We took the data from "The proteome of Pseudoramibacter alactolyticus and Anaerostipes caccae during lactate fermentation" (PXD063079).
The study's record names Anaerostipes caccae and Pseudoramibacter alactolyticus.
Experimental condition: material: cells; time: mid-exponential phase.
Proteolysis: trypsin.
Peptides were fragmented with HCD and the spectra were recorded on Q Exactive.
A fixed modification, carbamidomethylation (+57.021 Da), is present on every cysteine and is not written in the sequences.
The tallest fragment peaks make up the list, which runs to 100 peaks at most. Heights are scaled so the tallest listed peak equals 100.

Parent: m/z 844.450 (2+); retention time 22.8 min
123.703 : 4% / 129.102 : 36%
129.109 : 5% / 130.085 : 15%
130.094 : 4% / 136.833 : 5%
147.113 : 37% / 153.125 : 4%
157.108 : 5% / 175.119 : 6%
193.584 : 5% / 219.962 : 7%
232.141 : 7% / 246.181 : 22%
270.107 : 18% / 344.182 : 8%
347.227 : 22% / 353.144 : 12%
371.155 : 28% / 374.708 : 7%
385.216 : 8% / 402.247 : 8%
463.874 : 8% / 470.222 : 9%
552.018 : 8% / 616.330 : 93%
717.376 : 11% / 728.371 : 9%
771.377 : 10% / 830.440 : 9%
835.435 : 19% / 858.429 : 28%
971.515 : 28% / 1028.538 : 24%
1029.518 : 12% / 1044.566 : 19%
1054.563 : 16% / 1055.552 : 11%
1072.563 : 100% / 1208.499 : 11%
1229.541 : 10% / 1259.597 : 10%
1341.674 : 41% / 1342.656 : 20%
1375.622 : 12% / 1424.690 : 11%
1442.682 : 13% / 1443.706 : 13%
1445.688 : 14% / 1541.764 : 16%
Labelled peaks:
- 147.11: y(1) +K
- 246.18: y(2) +V
- 347.23: y(3) +T
- 616.33: y(6) +PGD
- 717.38: y(7) +T
- 385.22: b(3) +RVE
- 858.43: b(8)
- 971.52: b(9) +L
- 1072.56: b(10) +T
- 1341.67: b(13) +PGD
- 1541.76: b(15) +TV
- 129.10: y(1)-H2O
- 130.09: y(1)-NH3
- 1029.52: y(10)-NH3
- 1054.56: b(10)-H2O
- 1424.69: b(14)-H2O
- 830.44: a(8)
- 1044.57: a(10)
- 835.44: parent-H2O++
- 270.11: internal-PGD
- 344.18: internal-ELT
- 371.16: internal-TPGD
- 470.22: internal-PGDTV
Peptide: RVESVASELTPGDTVK (confidence 0.90)
Modified residues: none
Molecular formula: C71H122N20O27
Monoisotopic mass: 1686.8788 Da
Bonds covered: 7 of 15
Measured neutral mass: 1686.885 Da
Order not shown by the fragments: R1-E3, S4-E8, P11-D13